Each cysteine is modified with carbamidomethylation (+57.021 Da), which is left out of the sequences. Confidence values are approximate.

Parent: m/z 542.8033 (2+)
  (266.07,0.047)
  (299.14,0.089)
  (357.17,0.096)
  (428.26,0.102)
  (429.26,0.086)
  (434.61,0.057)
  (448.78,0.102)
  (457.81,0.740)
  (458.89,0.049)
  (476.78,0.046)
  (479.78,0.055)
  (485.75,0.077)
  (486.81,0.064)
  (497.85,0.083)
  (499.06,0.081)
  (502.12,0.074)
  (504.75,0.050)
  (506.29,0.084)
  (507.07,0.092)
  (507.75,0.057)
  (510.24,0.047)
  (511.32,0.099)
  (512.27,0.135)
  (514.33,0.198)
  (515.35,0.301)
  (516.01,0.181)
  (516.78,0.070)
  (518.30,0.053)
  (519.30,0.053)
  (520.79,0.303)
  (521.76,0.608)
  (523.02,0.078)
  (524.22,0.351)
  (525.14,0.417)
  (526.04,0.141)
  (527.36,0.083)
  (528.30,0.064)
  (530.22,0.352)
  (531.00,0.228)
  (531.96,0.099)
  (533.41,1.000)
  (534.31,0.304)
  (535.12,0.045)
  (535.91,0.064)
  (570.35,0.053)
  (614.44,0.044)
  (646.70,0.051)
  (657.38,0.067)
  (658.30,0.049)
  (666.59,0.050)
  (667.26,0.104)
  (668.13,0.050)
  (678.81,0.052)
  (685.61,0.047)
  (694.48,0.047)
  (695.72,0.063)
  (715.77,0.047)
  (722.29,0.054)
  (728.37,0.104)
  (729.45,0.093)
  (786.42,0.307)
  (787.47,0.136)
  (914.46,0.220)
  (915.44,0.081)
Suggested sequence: AVQGDVSAPLK (confident, 99%)
Modifications: none
Error: -0.3 ppm
Backbone bonds with an ion: 6 of 10
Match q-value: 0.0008
From protein: Mitochondrial uncoupling protein 1 (KP509_25G017500, A0A8T2RN21)
Location: 53-63
What each peak is: 357.17 y3; 428.26 y4; 515.35 y5; 614.44 y6; 786.42 y8; 914.46 y9; 457.81 y9 2+; 299.14 b3; 570.35 b6; 657.38 b7; 728.37 b8; 533.41 p-H2O 2+; 787.47 y8 isotope; 915.44 y9 isotope

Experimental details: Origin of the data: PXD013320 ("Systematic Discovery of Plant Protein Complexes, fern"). The sample analysed here came from Ceratopteris richardii. The sample: run type: fraction series; material: frond extract; extract: native extract, size exclusion chromatography. The sample was digested using trypsin. Measurements were performed with Orbitrap Fusion as the instrument. Fragment tolerance: 0.5 m/z.